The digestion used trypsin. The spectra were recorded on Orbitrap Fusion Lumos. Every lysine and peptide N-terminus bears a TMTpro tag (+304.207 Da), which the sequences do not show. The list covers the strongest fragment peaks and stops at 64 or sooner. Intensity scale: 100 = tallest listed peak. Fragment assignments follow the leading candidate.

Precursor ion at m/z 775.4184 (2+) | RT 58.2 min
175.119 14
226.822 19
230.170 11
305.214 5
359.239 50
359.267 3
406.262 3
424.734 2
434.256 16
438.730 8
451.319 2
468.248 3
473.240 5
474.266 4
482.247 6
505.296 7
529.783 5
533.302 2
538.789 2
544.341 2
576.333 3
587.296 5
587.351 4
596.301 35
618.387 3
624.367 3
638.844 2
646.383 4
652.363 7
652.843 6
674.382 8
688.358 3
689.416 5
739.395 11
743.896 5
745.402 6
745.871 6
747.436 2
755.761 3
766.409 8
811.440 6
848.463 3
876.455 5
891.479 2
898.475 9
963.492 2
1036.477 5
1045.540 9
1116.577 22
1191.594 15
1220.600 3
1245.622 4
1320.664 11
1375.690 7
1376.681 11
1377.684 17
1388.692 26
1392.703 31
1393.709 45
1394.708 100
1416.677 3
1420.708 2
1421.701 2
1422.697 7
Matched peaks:
  359.239 y3
  596.301 b8 2+
  1116.577 y10
  434.256 b1
  1191.594 b8
  175.119 y1
  739.395 b4
  1045.540 y9
  898.475 y8
  766.409 precursor-H2O 2+
  438.730 b5 2+
  674.382 y6
  652.363 b3
  505.296 b2
  482.247 b6 2+
  811.440 y7
  652.843 b9 2+
  529.783 b7-H2O 2+
  876.455 b5
  587.296 b8-H2O 2+
  305.214 whole tag
  473.240 b6-H2O 2+
  474.266 y4
  587.351 y5
  624.367 a3
  406.262 a1
  688.358 b10 2+
  848.463 a5
  963.492 b6
  538.789 b7 2+
Proposed sequence: EAFSHSLDLAR
Confidence in the match: 0.99
Competing matches: -
Modified residues: only the fixed ones; Molecular formula: C62[13C]7H109N17[15N]2O21; Share of listed intensity explained: 44%; Stretches of unproven order: none